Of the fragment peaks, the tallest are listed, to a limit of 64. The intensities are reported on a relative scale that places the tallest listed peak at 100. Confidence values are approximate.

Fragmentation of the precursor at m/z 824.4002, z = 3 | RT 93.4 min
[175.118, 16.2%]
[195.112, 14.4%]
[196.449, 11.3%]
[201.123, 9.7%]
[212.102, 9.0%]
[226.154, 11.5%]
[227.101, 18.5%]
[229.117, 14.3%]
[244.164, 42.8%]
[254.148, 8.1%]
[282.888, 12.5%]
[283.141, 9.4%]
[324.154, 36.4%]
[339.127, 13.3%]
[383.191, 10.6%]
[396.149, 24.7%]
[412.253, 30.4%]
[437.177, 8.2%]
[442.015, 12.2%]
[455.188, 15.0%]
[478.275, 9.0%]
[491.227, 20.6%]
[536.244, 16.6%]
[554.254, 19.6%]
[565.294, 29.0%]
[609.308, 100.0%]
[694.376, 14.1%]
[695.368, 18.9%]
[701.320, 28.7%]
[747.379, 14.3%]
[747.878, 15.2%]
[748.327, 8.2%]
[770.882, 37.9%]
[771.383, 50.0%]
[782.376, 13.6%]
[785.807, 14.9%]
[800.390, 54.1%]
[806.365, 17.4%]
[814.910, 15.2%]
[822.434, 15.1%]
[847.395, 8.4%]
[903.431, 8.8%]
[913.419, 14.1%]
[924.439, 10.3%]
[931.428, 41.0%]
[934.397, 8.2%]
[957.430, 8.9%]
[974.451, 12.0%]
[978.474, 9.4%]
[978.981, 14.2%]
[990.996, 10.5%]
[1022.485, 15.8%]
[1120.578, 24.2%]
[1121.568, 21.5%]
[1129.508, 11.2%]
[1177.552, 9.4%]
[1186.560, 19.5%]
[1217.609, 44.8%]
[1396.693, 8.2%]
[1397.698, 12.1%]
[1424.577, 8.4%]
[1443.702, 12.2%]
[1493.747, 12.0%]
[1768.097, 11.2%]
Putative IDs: {"SEHTVFVMPPEPPVNDGPEPAPK": "99%"}
Modifications: none
Chemical formula: C111H167N27O35S
Monoisotopic mass: 2470.1839 Da
Matched intensity: 56%
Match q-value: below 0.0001
From protein: DENN domain containing 4C (DENND4C, A0A671YX40)
Position in protein: 684-706
Protein's organism: Sparus aurata
Precursor neutral mass: 2470.179 Da
Order not shown by the fragments: S1-T4, P10-E11, P12-V14, N15-D16, G17-E19, P20-A21, P22-K23
Annotation:
[175.118, 16.2%] ?
[195.112, 14.4%] int. PP
[196.449, 11.3%] ?
[201.123, 9.7%] int. TV
[212.102, 9.0%] ?
[226.154, 11.5%] y2-H2O
[227.101, 18.5%] int. PE
[229.117, 14.3%] ?
[244.164, 42.8%] y2
[254.148, 8.1%] ?
[282.888, 12.5%] ?
[283.141, 9.4%] ?
[324.154, 36.4%] int. PPE
[339.127, 13.3%] ?
[383.191, 10.6%] ?
[396.149, 24.7%] ?
[412.253, 30.4%] y4
[437.177, 8.2%] b4-H2O
[442.015, 12.2%] ?
[455.188, 15.0%] b4
[478.275, 9.0%] ?
[491.227, 20.6%] ?
[536.244, 16.6%] b5-H2O
[554.254, 19.6%] b5
[565.294, 29.0%] ?
[609.308, 100.0%] y12^2+
[694.376, 14.1%] ?
[695.368, 18.9%] y7
[701.320, 28.7%] b6
[747.379, 14.3%] ?
[747.878, 15.2%] ?
[748.327, 8.2%] ?
[770.882, 37.9%] y15^2+
[771.383, 50.0%] y15^2+ isotope
[782.376, 13.6%] b7-H2O
[785.807, 14.9%] ?
[800.390, 54.1%] b7
[806.365, 17.4%] ?
[814.910, 15.2%] ?
[822.434, 15.1%] ?
[847.395, 8.4%] ?
[903.431, 8.8%] a8
[913.419, 14.1%] b8-H2O
[924.439, 10.3%] y9
[931.428, 41.0%] b8
[934.397, 8.2%] ?
[957.430, 8.9%] b18-NH3^2+
[974.451, 12.0%] ?
[978.474, 9.4%] ?
[978.981, 14.2%] ?
[990.996, 10.5%] ?
[1022.485, 15.8%] ?
[1120.578, 24.2%] ?
[1121.568, 21.5%] ?
[1129.508, 11.2%] ?
[1177.552, 9.4%] ?
[1186.560, 19.5%] ?
[1217.609, 44.8%] y12
[1396.693, 8.2%] ?
[1397.698, 12.1%] ?
[1424.577, 8.4%] ?
[1443.702, 12.2%] y14
[1493.747, 12.0%] ?
[1768.097, 11.2%] ?

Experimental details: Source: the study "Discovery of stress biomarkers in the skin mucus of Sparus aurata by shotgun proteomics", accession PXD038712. organism=Sparus aurata. Recorded for this sample: material: skin mucus; treatment: hypoxia. The digesting enzyme was trypsin. Note that the instrument was Q Exactive.